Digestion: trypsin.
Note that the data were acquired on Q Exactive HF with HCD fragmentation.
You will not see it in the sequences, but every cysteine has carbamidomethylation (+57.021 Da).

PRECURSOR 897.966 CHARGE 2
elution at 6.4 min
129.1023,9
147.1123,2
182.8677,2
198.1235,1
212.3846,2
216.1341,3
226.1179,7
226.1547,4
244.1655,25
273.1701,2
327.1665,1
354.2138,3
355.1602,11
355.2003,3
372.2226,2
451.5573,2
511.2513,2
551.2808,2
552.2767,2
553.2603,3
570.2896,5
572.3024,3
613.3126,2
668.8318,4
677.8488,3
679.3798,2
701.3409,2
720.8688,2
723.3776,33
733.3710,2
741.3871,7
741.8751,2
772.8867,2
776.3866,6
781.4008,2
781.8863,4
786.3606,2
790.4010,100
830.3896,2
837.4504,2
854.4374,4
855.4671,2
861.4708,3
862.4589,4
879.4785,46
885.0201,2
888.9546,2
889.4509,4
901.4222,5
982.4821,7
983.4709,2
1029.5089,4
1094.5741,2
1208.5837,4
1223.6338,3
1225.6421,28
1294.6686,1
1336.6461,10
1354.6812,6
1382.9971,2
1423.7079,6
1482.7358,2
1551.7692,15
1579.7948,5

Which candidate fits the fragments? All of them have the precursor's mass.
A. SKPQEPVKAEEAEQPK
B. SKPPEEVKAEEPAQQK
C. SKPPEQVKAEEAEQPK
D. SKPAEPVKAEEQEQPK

SKPQEPVKAEEAEQPK, option A. The matched b and y ions number 25 for A, 7 for B, 20 for C and 13 for D.

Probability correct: 99%
Peak labels:
129.1023	y1-H2O
147.1123	y1
198.1235	b2-H2O
216.1341	b2
226.1179	int. PQ
226.1547	y2-H2O
244.1655	y2
354.2138	y3-H2O
355.1602	int. PQE
355.2003	y3-NH3
372.2226	y3
551.2808	int. PQEPV
552.2767	b5-H2O
553.2603	b5-NH3
570.2896	b5
572.3024	y5
613.3126	y11²⁺
668.8318	y12-H2O²⁺
677.8488	y12²⁺
679.3798	int. PQEPVK
701.3409	y6
733.3710	y13-NH3²⁺
741.8751	y13²⁺
776.3866	b14²⁺
781.4008	y14-H2O²⁺
781.8863	y14-NH3²⁺
790.4010	y14²⁺
830.3896	y7
854.4374	y15²⁺
888.9546	precursor-H2O²⁺
889.4509	precursor-NH3²⁺
901.4222	y8
1029.5089	y9
1094.5741	b10
1223.6338	b11
1225.6421	y11
1294.6686	b12
1354.6812	y12
1423.7079	b13
1482.7358	y13
1551.7692	b14
1579.7948	y14